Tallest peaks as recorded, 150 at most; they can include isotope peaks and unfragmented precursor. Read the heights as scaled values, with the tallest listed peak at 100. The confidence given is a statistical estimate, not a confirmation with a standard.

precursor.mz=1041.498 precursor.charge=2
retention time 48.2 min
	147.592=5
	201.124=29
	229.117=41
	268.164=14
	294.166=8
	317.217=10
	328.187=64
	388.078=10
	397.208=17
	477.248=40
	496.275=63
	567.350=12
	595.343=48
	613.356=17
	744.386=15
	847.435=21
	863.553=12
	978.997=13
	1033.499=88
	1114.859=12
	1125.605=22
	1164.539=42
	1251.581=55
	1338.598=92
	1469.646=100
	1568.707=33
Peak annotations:
201.124: a2
229.117: b2
317.217: y3
328.187: b3
477.248: y4
496.275: b5-H2O
595.343: b6-H2O
613.356: b6
847.435: y7
1033.499: y9
1164.539: y10
1251.581: y11
1338.598: y12
1469.646: y13
1568.707: y14
Peptide call: DIVVSVMSSMGEEQIC(+57.02)AVK (prob. 99%)
Molecular formula: C86H148N22O31S3
Explained intensity: 84%
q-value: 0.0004
Neutral mass: 2080.981 Da

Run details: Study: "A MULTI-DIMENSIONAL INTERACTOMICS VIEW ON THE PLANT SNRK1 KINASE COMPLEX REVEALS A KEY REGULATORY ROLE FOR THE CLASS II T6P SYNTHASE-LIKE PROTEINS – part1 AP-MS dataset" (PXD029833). The material is from Arabidopsis thaliana. Digestion: trypsin.